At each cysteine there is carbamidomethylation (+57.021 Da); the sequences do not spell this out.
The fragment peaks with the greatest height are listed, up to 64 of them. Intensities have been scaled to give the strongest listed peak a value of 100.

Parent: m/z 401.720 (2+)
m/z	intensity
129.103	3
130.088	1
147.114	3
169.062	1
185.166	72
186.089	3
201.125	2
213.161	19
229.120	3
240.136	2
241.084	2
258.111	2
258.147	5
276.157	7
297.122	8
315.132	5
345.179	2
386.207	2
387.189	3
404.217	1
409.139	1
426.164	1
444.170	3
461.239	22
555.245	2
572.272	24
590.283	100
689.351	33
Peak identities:
* 147.11 = y1 +K
* 276.16 = y2 +E
* 404.22 = y3 +Q
* 461.24 = y4 +G
* 590.28 = y5 +E
* 689.35 = y6 +V
* 345.18 = y6^2
* 213.16 = b2 +LV
* 129.10 = y1-H2O
* 130.09 = y1-NH3
* 258.15 = y2-H2O
* 386.21 = y3-H2O
* 387.19 = y3-NH3
* 572.27 = y5-H2O
* 185.17 = a2
* 186.09 = internal GQ
* 201.13 = internal VE-CO
* 229.12 = internal VE
* 258.11 = internal QE
* 297.12 = internal EGQ-H2O
* 315.13 = internal EGQ
Call: LVEGQEK (prob. 0.99)
Explained intensity: 96%; Cleavages seen: 6 of 6; Protein: Perilipin-3 (PLIN3, O60664); Species: Homo sapiens; Order not shown by the fragments: none

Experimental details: The sample was obtained from Homo sapiens. Proteins were cut into peptides with trypsin. The fragmentation method was HCD.